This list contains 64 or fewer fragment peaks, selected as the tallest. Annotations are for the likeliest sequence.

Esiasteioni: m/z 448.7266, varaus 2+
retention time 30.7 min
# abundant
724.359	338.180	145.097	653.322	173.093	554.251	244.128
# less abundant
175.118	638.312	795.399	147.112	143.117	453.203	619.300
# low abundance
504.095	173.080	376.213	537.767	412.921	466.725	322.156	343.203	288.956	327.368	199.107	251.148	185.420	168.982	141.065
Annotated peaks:
  175.12 y1 +R
  338.18 y2 +Y
  453.20 y3 +D
  554.25 y4 +T
  653.32 y5 +V
  724.36 y6 +A
  795.40 y7 +A
  173.09 b2 +TA
  244.13 b3 +A
  343.20 b4 +V
  145.10 a2
Peptide candidates: {"TAAVTDYR": "95%"}
Chemical formula: C38H61N11O14; Calculated mass: 895.4399 Da; Precursor error: -1.4 ppm; Explained intensity: 82%; Backbone bonds with an ion: 7 of 7; Measured neutral mass: 895.439 Da; Order not fixed by the main ion series: none

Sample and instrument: Material from Arabidopsis thaliana was analysed. Peptides were produced with trypsin as the protease.